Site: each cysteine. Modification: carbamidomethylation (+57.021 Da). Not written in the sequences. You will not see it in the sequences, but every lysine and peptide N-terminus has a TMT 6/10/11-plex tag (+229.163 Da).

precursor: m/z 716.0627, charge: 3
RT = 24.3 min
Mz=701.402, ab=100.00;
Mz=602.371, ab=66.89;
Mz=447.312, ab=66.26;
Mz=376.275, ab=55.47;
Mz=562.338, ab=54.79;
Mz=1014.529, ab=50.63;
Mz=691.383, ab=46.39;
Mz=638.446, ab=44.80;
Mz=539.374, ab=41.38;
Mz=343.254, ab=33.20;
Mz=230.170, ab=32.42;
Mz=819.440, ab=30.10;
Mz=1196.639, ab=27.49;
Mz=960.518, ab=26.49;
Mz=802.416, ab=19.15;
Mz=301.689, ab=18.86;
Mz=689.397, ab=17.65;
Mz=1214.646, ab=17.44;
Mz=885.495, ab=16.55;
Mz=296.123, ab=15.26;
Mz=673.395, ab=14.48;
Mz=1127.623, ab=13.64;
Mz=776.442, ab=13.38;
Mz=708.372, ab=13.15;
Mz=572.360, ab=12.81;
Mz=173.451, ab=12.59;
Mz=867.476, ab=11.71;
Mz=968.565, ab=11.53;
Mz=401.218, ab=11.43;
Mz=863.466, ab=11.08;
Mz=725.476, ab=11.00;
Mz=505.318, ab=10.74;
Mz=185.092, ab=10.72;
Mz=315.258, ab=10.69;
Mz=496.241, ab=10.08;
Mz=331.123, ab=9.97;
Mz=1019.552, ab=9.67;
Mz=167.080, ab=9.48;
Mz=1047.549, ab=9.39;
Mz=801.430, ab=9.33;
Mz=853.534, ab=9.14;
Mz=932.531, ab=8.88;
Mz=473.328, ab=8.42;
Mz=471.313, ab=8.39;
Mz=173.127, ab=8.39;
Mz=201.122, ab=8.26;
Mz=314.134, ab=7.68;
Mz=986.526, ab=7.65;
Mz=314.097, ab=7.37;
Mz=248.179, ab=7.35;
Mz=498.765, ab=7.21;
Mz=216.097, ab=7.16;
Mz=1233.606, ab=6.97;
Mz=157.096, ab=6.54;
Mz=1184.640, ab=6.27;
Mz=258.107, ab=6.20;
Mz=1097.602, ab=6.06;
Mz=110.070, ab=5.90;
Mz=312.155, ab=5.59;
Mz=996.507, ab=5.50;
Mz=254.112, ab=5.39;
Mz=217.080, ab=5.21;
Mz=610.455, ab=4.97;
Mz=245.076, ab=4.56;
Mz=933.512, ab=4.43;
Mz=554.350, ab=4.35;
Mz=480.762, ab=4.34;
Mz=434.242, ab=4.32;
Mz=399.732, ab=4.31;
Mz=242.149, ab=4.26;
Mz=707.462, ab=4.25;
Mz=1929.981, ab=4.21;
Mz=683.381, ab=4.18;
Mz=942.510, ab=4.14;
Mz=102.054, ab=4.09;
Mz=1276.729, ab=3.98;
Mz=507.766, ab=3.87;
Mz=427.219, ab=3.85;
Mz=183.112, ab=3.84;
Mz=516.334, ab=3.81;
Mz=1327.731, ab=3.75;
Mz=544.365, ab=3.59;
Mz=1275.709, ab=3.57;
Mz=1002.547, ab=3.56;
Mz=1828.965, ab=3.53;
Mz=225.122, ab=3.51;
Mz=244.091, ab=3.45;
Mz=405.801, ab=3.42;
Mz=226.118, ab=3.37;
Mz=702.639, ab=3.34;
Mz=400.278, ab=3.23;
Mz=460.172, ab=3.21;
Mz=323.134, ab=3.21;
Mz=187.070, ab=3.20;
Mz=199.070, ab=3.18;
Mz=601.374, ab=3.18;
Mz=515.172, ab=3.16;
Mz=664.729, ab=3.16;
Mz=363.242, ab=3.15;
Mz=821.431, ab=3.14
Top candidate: IGATEPSELSIQEN(deam)AK (0.99)
Mods: deamidation on N14
Monoisotopic mass: 2145.1571 Da
Matched intensity: 59%
Backbone bonds with an ion: 14 of 15
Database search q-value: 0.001
Protein match: Fructose-bisphosphate aldolase 5, cytosolic (FBA5, O65581)
Protein positions: 149-164
Taxon: Arabidopsis thaliana
Matched peaks: y1 at 376.275 | y2 at 447.312 | y3 at 562.338 | y4 at 691.383 | y5 at 819.440 | y6 at 932.531 | y7 at 1019.552 | b1 at 343.254 | b2 at 400.278 | b3 at 471.313 | b4 at 572.360 | b5 at 701.402 | b7 at 885.495 | b8 at 1014.529 | b9 at 1127.623 | b10 at 1214.646 | b11 at 1327.731 | y5-18 at 801.430 | y5-17 at 802.416 | y5-18^2 at 401.218 | b4-18 at 554.350 | b7-18 at 867.476 | b10-18 at 1196.639 | a1 at 315.258 | a4 at 544.365 | internal PS-28 at 157.096 | internal PS-18 at 167.080 | internal LS-28 at 173.127 | internal LS-18 at 183.112 | internal PS at 185.092 | internal N(deam)A at 187.070 | internal SE-18 at 199.070 | internal LS at 201.122 | internal SE at 217.080 | internal IQ at 242.149 | internal EN(deam) at 245.076 | internal QE at 258.107 | internal EPS-18 at 296.123 | internal EPS at 314.134 | internal PSEL at 427.219 | imm. E at 102.054 | tag ion at 230.170

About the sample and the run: Taxon: Arabidopsis thaliana. Experimental condition: material: seedling. Protease for the digest: trypsin. Tandem mass spectra were obtained on Q Exactive by means of HCD fragmentation.